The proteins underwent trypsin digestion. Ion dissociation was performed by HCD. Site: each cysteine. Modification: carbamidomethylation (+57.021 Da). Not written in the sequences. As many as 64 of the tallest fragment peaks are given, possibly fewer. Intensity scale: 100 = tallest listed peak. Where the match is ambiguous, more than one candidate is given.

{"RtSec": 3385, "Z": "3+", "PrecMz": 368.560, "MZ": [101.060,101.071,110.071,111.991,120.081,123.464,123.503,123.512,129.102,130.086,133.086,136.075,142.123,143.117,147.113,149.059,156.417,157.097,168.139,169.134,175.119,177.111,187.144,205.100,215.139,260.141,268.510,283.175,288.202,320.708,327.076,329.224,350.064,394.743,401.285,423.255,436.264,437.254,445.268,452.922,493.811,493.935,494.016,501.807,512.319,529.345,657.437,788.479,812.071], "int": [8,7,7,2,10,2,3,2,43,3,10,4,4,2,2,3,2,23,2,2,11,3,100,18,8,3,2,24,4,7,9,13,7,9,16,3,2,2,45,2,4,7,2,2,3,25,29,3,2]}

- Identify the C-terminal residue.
  Arginine, i.e. R.

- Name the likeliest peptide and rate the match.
  1) TITMKQLLR (prob. 99%)

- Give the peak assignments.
  187.144 -> a2, 445.268 -> y7^2, 657.437 -> y5, 529.345 -> y4, 401.285 -> y3, 329.224 -> y5^2, 175.119 -> y1, 394.743 -> y6^2, 215.139 -> b2, 101.071 -> immonium Q, 320.708 -> y5-NH3^2, 288.202 -> y2, 512.319 -> y4-NH3, 260.141 -> internal-MK, 788.479 -> y6, 501.807 -> y8^2, 436.264 -> y7-H2O^2

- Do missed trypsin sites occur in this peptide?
  The enzyme failed to cut after K5, giving a count of 1.

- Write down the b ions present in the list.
  b2.